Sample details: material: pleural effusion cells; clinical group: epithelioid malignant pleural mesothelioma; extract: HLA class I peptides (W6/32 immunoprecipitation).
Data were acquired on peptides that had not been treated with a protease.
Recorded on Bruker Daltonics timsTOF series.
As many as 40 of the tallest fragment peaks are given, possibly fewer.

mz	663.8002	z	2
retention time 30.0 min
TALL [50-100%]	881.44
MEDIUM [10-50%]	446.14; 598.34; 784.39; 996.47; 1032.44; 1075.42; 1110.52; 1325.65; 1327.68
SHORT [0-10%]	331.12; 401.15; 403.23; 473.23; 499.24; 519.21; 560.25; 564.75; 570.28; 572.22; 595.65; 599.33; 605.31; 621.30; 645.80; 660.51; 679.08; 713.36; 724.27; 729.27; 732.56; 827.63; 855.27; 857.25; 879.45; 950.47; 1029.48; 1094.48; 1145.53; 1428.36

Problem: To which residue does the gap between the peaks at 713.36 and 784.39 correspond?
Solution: Spacing 71.03 -> alanine (A), residue mass 71.04.

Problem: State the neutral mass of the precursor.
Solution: From (m/z − 1.00728) × 2 we get 1325.586 Da.

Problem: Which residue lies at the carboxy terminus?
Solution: Residue: tyrosine (Y).

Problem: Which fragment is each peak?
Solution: y4 598.34; y5 +D 713.36; y6 +A 784.39; y7 +P 881.44; y8 +D 996.47; y9 +N 1110.52; b3 +SEN 331.12; b4 +D 446.14; b7 +PAD 729.27; b9 +FR 1032.44; b10 +I 1145.53; b10-NH3 2+ 564.75; y4 13C 599.33

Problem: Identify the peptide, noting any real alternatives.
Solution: {"SENDPADFRIY": "99%"}

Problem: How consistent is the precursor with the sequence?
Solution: The calculated m/z comes out at 663.8017, for an error of -2.2 ppm.

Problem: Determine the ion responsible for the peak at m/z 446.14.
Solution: What appears at m/z 446.14 is b4, namely the first 4 residues (SEND), charge 1+.

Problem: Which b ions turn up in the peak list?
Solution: b3, b4, b7, b9 and b10.